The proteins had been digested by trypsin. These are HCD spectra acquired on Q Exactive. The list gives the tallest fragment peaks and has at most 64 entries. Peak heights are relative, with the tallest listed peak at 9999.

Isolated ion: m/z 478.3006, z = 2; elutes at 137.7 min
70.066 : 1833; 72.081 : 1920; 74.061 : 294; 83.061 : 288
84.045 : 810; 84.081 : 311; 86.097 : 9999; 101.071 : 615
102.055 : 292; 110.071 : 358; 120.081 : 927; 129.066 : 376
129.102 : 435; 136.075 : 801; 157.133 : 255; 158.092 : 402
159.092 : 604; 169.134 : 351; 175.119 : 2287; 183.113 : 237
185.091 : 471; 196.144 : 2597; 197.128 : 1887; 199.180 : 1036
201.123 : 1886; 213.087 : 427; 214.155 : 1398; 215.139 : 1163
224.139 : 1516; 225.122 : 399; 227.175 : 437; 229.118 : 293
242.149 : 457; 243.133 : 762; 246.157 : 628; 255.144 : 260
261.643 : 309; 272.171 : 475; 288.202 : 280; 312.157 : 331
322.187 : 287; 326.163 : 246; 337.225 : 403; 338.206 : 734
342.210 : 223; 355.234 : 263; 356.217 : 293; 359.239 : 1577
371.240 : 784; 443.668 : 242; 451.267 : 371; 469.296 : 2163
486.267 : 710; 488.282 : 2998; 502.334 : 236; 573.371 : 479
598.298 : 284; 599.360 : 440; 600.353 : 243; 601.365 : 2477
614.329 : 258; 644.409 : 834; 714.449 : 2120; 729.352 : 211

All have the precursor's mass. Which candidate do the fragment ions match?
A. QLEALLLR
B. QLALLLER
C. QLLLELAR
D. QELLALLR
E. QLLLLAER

C, which is QLLLELAR.

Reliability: fairly confident
Annotation: {"immonium E-H2O": 84.05, "immonium L/I": 86.10, "a1": 101.07, "immonium E": 102.06, "y1-NH3": 158.09, "y1": 175.12, "int(LL-CO)": 199.18, "a2": 214.16, "int(LE-CO)": 215.14, "b2-H2O": 224.14, "b2-NH3": 225.12, "int(LL)": 227.18, "b2": 242.15, "int(LE)": 243.13, "y2": 246.16, "b3-H2O": 337.23, "b3-NH3": 338.21, "y3-NH3": 342.21, "b3": 355.23, "int(LLE)": 356.22, "y3": 359.24, "prec-H2O++": 469.30, "y4": 488.28, "y5": 601.37, "y6": 714.45}